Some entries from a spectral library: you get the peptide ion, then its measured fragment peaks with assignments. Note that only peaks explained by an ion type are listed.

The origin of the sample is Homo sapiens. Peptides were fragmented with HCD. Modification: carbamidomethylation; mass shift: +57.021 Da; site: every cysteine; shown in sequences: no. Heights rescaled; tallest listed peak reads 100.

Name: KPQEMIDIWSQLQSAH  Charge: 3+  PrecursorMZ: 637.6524
110.072 10 imm H
156.077 40 y1
159.092 100 imm W
216.099 15 int(SQ)
227.115 12 y2
229.119 5 int(ID)
314.147 29 y3
329.183 6 int(SQL)
355.162 8 int(PQE)
424.195 11 y4-H2O
425.179 20 y4-NH3
442.206 16 y4
486.204 9 int(PQEM)
555.290 36 y5
571.291 7 b9++
599.288 7 int(PQEMI)
614.299 17 b5
665.336 5 y6-H2O
666.324 16 y6-NH3
683.349 12 y6
714.315 11 int(PQEMID)
727.383 13 b6
753.361 6 y7-NH3
770.381 53 y7
824.396 7 b7-H2O
842.410 71 b7
927.503 6 a8
955.494 72 b8
1141.572 6 b9
Certainty: 99%

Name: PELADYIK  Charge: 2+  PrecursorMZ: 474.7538
129.102 21 y1-H2O
130.086 34 y1-NH3
136.075 24 imm Y
147.112 45 y1
199.107 99 a2
227.102 83 b2
243.132 3 int(EL)
260.196 23 y2
279.097 4 int(DY)
300.154 22 int(LAD)
340.186 27 b3
350.133 19 int(ADY)
423.258 36 y3
429.196 5 int(ELAD)
463.217 31 int(LADY)
508.237 5 b5-H2O
526.249 30 b5
609.321 43 y5
661.317 15 a6
689.311 18 b6
722.406 100 y6
833.442 17 y7-H2O
851.450 61 y7
948.495 29 precursor
Certainty: 99%

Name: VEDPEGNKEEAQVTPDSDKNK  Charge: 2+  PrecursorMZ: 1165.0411
129.103 15 y1-H2O
261.156 12 y2
389.252 23 y3
415.144 8 int(PDSD)
504.279 5 y4
543.241 14 int(PDSDK)
591.310 33 y5
657.286 6 int(PDSDKN)
786.364 12 y7-NH3
803.390 73 y7
880.426 10 y16++
904.437 37 y8
984.472 16 y18-H2O++
993.475 100 y18++
998.448 5 b9
1003.508 11 y9
1050.991 14 y19++
1156.042 10 precursor-H2O++
1156.536 20 precursor-NH3++
1202.604 14 y11
1331.644 12 y12
1425.648 10 b13
1460.691 11 y13
1526.692 10 b14
Certainty: 99%